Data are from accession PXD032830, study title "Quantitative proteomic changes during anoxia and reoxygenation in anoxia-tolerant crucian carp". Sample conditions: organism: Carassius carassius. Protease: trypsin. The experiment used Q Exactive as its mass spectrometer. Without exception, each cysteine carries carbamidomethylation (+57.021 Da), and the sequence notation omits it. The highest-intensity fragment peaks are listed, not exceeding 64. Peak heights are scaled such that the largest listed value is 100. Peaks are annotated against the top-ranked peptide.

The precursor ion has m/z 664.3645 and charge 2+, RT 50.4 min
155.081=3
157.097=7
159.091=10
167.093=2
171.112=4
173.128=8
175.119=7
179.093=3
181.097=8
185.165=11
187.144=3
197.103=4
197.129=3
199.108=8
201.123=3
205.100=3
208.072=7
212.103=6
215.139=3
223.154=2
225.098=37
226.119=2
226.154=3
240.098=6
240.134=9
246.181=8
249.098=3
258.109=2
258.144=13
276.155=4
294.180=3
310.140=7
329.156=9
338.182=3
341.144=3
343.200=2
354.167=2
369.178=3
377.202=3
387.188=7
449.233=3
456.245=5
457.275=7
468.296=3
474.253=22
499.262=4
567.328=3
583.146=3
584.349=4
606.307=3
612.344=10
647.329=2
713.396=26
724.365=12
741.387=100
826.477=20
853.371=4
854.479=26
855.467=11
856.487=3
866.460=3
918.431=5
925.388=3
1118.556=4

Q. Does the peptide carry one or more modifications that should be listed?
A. Negative.

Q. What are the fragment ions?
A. 276.155 = y2+; 377.202 = y3+; 474.253 = y4+; 329.156 = b3+; 499.262 = b5+; 612.344 = b6+; 741.387 = b7+; 854.479 = b8+; 258.144 = y2-H2O+; 456.245 = y4-H2O+; 197.103 = b2-NH3+; 724.365 = b7-NH3+; 584.349 = a6+; 713.396 = a7+; 826.477 = a8+; 171.112 = internal LG; 181.097 = internal PT-H2O; 199.108 = internal PT

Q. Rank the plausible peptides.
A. RGDLGIEIPTEK
Est. probability: 0.99

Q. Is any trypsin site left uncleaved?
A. 1 in total, after R1.